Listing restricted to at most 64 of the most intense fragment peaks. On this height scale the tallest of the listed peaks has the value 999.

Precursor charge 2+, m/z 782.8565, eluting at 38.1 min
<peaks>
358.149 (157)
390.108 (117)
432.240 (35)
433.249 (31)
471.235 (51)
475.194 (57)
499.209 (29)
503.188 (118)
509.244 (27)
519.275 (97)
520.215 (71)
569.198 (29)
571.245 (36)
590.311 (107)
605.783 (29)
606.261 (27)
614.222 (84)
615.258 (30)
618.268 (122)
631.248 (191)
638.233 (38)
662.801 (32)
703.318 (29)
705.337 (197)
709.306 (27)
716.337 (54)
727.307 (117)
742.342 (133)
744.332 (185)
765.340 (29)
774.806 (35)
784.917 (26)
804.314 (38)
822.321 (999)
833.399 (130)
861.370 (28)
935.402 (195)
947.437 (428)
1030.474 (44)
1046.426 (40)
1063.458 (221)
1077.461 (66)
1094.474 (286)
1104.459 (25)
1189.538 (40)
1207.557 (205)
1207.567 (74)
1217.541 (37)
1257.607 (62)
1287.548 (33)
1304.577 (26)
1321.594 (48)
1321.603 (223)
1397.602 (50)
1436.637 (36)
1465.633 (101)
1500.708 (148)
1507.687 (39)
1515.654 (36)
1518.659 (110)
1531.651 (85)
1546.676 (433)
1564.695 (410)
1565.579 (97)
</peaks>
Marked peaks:
y4	432.240
y5 +S	519.275
y6 +A	590.311
y7 +D	705.337
y8 +Q	833.399
y9 +N	947.437
y10 +M[Oxidation]	1094.474
y11 +L	1207.567
y12 +N	1321.603
y13 +W	1507.687
b3 +GWN	358.149
b4 +L	471.235
b5 +M[Oxidation]	618.268
b9	1046.426
y10-CH4SO	1030.474
y10-NH3	1077.461
y11-H2O	1189.538
y12-CH4SO	1257.607
y12-NH3	1304.577
precursor	1564.695
Top hit: GWNLM[Oxidation]NQDASEGVK
Certainty: 0.99
Close rivals: none close
Elemental formula: C65H101N19O24S | Monoisotopic mass: 1563.6988 Da | Mass error: -0.2 ppm | Matched intensity: 37% | Bonds covered: 10 of 13 | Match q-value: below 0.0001 | Order not shown by the fragments: E11-K14

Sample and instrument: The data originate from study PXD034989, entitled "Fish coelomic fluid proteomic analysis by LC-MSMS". Proteolytic enzyme: trypsin. Spectra were acquired on timsTOF Pro.